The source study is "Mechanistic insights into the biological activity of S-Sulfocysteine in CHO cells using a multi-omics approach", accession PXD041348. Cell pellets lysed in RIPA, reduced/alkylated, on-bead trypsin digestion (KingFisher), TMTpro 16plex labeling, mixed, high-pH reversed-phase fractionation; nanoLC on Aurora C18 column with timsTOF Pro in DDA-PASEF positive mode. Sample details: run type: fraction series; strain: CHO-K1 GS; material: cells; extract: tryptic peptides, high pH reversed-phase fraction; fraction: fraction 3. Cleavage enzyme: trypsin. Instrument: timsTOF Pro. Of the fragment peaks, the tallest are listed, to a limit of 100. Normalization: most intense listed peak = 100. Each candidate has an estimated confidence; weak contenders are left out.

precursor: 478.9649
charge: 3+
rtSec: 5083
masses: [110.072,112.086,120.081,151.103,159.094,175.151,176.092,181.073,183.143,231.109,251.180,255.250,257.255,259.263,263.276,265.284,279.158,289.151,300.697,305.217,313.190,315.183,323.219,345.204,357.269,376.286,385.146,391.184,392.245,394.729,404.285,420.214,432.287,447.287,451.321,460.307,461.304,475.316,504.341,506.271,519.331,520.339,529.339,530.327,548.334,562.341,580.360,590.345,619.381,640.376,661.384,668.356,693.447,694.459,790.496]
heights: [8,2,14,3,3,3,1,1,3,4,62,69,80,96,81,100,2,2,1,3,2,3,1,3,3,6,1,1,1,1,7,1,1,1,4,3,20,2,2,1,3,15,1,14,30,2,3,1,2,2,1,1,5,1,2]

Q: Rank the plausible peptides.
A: [+304.2071]-VGSPPLEK[+304.2071]
Reliability: confident
Runners-up: none

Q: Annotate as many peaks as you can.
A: tag ion at 305.217, a1 at 376.286, b1 at 404.285, y1 at 451.321, b2 at 461.304, a3 at 520.339, b3-H2O at 530.327, b3 at 548.334, y2-H2O at 562.341, y2 at 580.360, y3 at 693.447, y4 at 790.496

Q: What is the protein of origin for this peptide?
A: Trifunctional enzyme subunit beta, mitochondrial (Hadhb, A0A8C2MCX5), residues 410 to 417; the same sequence is also encoded elsewhere (other genes: 1).

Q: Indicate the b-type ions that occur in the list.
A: b1, b2 and b3.

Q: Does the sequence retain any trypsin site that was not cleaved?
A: None.